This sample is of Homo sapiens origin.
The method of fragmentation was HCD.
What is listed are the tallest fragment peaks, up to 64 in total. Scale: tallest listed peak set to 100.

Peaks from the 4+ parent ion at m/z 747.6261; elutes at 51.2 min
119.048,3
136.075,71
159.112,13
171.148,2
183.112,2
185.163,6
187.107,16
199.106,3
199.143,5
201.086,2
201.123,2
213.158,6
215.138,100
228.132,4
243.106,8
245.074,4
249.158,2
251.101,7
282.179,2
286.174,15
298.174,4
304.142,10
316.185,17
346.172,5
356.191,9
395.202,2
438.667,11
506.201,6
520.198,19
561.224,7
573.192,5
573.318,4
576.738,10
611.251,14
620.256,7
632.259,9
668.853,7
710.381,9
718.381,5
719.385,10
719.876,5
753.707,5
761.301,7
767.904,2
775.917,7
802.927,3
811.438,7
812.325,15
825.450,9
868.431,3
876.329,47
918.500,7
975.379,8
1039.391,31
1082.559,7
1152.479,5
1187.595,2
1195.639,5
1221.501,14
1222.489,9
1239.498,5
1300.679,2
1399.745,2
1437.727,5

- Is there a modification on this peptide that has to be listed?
  Yes, the peptide is modified: oxidation on M2, carbamidomethylation on C4 and carbamidomethylation on C17.

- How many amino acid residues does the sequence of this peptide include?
  It has 25 residues.

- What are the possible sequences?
    RM(+15.99)PC(+57.02)AEDYLSVVLNQLC(+57.02)VLHEKTPV - very strong

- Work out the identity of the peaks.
  136.08 → immonium Y
159.11 → SV-28 internal
171.15 → VV-28 internal
183.11 → LS-18 internal
185.16 → VL-28 internal
187.11 → SV internal
199.11 → TP internal
199.14 → VV internal
201.09 → AE internal
201.12 → LS internal
213.16 → VL internal
215.14 → y2
228.13 → LN internal
243.11 → NQ internal
245.07 → ED internal
286.17 → SVV internal
298.17 → y3-18
304.14 → b2
316.19 → y3
356.19 → LNQ internal
395.20 → HEK internal
438.67 → b7(2+)
520.20 → b8(2+)
561.22 → b4
573.19 → PC(+57.02)AED internal
573.32 → y5
576.74 → b9(2+)
611.25 → b10-18(2+)
620.26 → b10(2+)
632.26 → b5
710.38 → y6
761.30 → b6
775.92 → y13(2+)
812.33 → b7-64
825.45 → y14(2+)
876.33 → b7
918.50 → y16(2+)
1039.39 → b8
1082.56 → y9
1152.48 → b9
1195.64 → y10
1221.50 → b10-18
1222.49 → b10-17
1239.50 → b10